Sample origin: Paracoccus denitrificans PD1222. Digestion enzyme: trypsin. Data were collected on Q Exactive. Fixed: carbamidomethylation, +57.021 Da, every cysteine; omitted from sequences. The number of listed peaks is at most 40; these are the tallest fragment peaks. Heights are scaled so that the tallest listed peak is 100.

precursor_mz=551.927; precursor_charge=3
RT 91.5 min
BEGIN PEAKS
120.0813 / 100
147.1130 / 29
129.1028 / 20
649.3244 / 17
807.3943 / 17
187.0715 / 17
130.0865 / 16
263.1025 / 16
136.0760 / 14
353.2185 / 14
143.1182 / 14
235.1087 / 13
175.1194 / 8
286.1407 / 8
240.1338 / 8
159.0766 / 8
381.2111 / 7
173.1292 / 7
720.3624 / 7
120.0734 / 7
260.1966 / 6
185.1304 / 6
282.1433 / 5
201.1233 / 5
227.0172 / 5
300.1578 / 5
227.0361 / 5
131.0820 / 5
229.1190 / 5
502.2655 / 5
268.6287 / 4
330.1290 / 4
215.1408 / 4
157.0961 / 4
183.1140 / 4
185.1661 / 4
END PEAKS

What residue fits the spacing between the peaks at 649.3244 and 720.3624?
For a gap of 71.0380, the match is alanine (A), with residue mass 71.0371.

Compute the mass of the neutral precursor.
A neutral mass of 1652.759 Da follows from (m/z − 1.00728) × 3.

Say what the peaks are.
120.08 [imm(F)], 129.10 [y1-H2O], 130.09 [y1-NH3], 147.11 [y1], 157.10 [GV internal], 159.08 [a2], 185.13 [IA internal], 187.07 [b2], 235.11 [DF-CO internal], 260.20 [y2], 263.10 [DF internal], 286.14 [b3], 300.16 [IAD internal], 330.13 [AEE internal], 381.21 [b4-H2O], 502.27 [y4-H2O], 649.32 [y5], 720.36 [y6], 807.39 [y7]

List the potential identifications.
* EGVIADFDSAEEMIK, probability 99%

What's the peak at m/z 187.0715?
Peak at m/z 187.0715, assigned b2: the first 2 residues (EG), charge 1+.